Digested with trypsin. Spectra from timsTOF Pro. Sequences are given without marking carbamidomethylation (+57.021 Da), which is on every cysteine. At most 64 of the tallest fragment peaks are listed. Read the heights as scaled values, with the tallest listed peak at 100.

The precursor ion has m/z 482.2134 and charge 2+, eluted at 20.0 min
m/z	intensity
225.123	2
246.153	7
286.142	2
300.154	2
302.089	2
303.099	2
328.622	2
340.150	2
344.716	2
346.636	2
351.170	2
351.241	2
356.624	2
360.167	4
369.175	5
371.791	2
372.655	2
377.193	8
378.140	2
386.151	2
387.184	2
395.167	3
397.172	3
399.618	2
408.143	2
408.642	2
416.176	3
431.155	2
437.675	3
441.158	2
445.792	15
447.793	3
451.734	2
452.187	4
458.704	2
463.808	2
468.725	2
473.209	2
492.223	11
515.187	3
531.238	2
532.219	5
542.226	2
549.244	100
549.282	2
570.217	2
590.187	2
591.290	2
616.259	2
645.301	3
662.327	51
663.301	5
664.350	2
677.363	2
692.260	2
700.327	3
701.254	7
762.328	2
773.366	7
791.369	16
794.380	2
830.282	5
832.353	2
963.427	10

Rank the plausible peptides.
GDELGDMAR
Confidence in the match: 0.99
Not ruled out: none

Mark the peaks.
[(549.244, "y5"), (662.327, "y6"), (791.369, "y7"), (492.223, "y4"), (377.193, "y3"), (773.366, "y7-H2O"), (246.153, "y2"), (532.219, "y5-NH3"), (360.167, "y3-NH3"), (645.301, "y6-NH3"), (397.172, "b4-H2O"), (300.154, "int ELG"), (531.238, "y5-H2O"), (387.184, "y7-H2O++"), (473.209, "precursor-H2O++"), (286.142, "int LGD")]